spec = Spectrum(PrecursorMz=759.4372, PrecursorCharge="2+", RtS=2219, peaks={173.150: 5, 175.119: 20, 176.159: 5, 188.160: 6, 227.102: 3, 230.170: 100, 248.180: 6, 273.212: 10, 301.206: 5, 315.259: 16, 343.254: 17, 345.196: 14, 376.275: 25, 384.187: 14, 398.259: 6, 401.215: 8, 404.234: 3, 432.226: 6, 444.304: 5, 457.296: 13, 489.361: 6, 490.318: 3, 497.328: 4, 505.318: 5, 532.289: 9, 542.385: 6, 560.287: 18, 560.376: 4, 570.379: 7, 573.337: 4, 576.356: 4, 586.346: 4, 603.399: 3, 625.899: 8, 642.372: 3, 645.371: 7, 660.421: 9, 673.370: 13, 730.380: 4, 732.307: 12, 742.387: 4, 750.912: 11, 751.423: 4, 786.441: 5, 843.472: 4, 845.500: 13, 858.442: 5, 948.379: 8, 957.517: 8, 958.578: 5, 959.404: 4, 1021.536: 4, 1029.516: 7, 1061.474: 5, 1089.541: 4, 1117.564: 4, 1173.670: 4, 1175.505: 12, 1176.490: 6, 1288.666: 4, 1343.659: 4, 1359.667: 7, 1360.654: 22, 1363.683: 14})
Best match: (+229.16)-DSQLGQGNLK(+229.16) (99%)
Mods: a TMT 6/10/11-plex tag on the N-terminus and a TMT 6/10/11-plex tag on K10
Calculated monoisotopic mass: 1516.8615 Da
Mass error: -1.1 ppm
Share of listed intensity explained: 44%
Bonds covered: 9 of 9
Measured neutral mass: 1516.860 Da
Specificity: one end was not made by the enzyme
Stretches of unproven order: none
Explained peaks: 230.17 = cleaved tag; 376.28 = y1; 560.29 = b3; 345.20 = b1; 845.50 = y6; 673.37 = b4; 750.91 = prec-NH3^2; 660.42 = y4; 532.29 = a3; 1029.52 = b8; 645.37 = a4; 432.23 = b2; 489.36 = y2; 858.44 = b6; 958.58 = y7; 1173.67 = y9; 730.38 = b5; 404.23 = a2; 603.40 = y3

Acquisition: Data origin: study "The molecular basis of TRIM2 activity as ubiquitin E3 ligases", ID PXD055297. The study's record names Homo sapiens and Mus musculus. Digestion enzyme: trypsin. The technique used to fragment the peptides was HCD.